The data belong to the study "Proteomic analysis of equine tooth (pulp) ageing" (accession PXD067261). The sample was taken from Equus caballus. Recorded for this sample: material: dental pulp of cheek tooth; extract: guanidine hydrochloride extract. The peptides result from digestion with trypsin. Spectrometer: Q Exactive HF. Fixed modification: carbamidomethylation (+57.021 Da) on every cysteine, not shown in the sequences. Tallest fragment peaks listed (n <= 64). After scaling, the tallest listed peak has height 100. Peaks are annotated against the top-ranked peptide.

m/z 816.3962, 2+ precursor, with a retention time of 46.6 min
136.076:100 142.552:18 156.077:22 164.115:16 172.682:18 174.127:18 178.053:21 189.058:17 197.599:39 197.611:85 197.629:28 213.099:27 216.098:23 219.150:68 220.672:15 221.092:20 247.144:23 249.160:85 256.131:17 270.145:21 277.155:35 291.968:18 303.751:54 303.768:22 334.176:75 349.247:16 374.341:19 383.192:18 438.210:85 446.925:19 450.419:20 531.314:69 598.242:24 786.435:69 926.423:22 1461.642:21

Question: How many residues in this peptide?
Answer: Number of residues: 15.

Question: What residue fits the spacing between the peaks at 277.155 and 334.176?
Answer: The observed gap, 57.021, agrees with the residue mass of glycine (G), 57.021.

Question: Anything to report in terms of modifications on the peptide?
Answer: Modifications to report: none.

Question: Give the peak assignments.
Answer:
- 136.076: Imm-Y
- 156.077: y1+
- 213.099: y2+
- 249.160: a2+
- 277.155: b2+
- 334.176: b3+
- 438.210: y4+
- 598.242: y5+
- 926.423: y8+

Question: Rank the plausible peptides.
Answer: LYGVTTALSQCPQGH (high, 99%)

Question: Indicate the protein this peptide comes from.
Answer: Nidogen-1 (NID1, F6XH19), residues 1214 to 1228.

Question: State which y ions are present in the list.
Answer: y1, y2, y4, y5 and y8.

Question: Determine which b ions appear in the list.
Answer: b2 and b3.

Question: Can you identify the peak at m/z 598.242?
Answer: For m/z 598.242, the assignment is y5+: the last 5 residues (CPQGH), charge 1+.